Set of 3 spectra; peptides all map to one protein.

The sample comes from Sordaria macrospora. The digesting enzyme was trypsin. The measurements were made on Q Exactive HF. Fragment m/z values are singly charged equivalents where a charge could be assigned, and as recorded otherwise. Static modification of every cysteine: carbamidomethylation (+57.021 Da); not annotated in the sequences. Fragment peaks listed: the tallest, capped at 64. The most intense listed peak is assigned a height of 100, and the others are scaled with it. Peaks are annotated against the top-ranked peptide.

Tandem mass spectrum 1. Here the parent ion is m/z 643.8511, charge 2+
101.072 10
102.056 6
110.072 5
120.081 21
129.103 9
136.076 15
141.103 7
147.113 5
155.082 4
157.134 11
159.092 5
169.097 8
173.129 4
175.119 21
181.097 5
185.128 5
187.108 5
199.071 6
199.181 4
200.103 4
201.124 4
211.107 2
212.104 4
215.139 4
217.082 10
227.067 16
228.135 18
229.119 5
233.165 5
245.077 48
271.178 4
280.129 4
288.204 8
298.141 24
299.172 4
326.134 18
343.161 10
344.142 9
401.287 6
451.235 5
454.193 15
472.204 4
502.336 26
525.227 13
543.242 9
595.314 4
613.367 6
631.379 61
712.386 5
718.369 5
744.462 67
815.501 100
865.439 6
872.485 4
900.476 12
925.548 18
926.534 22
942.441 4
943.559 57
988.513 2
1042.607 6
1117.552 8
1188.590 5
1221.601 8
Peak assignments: y_1 = 175.119 | y_2 = 288.204 | y_3 = 401.287 | y_4 = 502.336 | y_5 = 631.379 | y_6 = 744.462 | y_7 = 815.501 | y_8 = 943.559 | b_2 = 245.077 | b_3 = 344.142 | b_4 = 472.204 | b_5 = 543.242 | y_2-NH3 = 271.178 | y_5-H2O = 613.367 | y_8-H2O = 925.548 | y_8-NH3 = 926.534 | b_2-H2O = 227.067 | b_3-H2O = 326.134 | b_4-H2O = 454.193 | b_5-H2O = 525.227 | a_1 = 102.056 | a_2 = 217.082 | internal-AI-CO = 157.134 | internal-AI = 185.128 | internal-QA = 200.103 | internal-TI = 215.139 | internal-VQ = 228.135 | internal-VQA = 299.172 | internal-DVQ = 343.161 | imm Q = 101.072
ID: EDVQAIETILR
Confidence: confident
Runners-up: none found

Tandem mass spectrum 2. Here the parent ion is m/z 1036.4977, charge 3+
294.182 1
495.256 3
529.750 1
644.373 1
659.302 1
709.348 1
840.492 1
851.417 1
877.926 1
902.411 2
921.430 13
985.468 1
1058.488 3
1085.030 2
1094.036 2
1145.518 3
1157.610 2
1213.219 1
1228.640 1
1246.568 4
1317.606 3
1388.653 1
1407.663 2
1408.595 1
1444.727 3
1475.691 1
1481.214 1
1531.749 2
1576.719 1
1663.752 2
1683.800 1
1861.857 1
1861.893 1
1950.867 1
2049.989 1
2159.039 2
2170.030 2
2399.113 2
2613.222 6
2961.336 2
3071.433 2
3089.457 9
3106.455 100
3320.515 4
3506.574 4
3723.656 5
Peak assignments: y_2 = 294.182 | y_4 = 495.256 | y_6 = 709.348 | y_8 = 921.430 | y_9 = 1058.488 | y_9 2+ = 529.750 | y_10 = 1145.518 | y_11 = 1246.568 | y_12 = 1317.606 | y_12 2+ = 659.302 | y_13 = 1388.653 | y_14 = 1475.691 | y_15 = 1576.719 | y_16 = 1663.752 | y_19 = 1950.867 | b_6 = 644.373 | b_8 = 840.492 | b_11 = 1157.610 | b_12 = 1228.640 | b_14 = 1444.727 | b_15 = 1531.749 | b_19 = 1861.893 | b_21 = 2049.989 | b_22 2+ = 1094.036 | b_24 = 2399.113 | b_26 = 2613.222 | b_28 2+ = 1407.663 | b_29 = 2961.336 | b_17-H2O 2+ = 851.417 | b_22-NH3 = 2170.030 | b_22-H2O 2+ = 1085.030
ID: SLLSSRPVTTDATDSTSAATSHPDVDSNFK
Confidence: confident
Runners-up: none found

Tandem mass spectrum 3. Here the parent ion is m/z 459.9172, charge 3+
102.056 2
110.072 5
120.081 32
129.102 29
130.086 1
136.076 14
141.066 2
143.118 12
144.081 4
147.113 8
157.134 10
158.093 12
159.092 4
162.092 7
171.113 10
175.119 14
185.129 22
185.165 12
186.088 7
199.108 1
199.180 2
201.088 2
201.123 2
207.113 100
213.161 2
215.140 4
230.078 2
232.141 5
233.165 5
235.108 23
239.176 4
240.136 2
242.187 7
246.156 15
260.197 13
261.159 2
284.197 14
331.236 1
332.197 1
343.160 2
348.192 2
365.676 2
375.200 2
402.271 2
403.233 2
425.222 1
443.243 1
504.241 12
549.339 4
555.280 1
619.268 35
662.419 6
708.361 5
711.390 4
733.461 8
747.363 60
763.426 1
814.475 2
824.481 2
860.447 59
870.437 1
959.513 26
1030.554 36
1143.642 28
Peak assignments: y_1 = 175.119 | y_2 = 246.156 | y_3 = 375.200 | y_4 = 504.241 | y_5 = 619.268 | y_6 = 747.363 | y_7 = 860.447 | y_8 = 959.513 | y_9 = 1030.554 | y_10 = 1143.642 | b_2 = 235.108 | b_3 = 348.192 | y_1-NH3 = 158.093 | y_6-NH3 2+ = 365.676 | a_2 = 207.113 | internal-AV-CO = 143.118 | internal-LA-CO = 157.134 | internal-AV = 171.113 | internal-LA = 185.129 | internal-VL-CO = 185.165 | internal-EA = 201.088 | internal-VL = 213.161 | internal-FL-CO = 233.165 | internal-LK = 242.187 | internal-FL = 261.159 | internal-LAV = 284.197 | internal-FLA = 332.197 | imm E = 102.056 | imm F = 120.081
ID: SFLAVLKDEEAR
Confidence: confident
Runners-up: none found

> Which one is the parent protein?
Transport protein USO1 (SMACR_09359, A0A8S8ZFR5).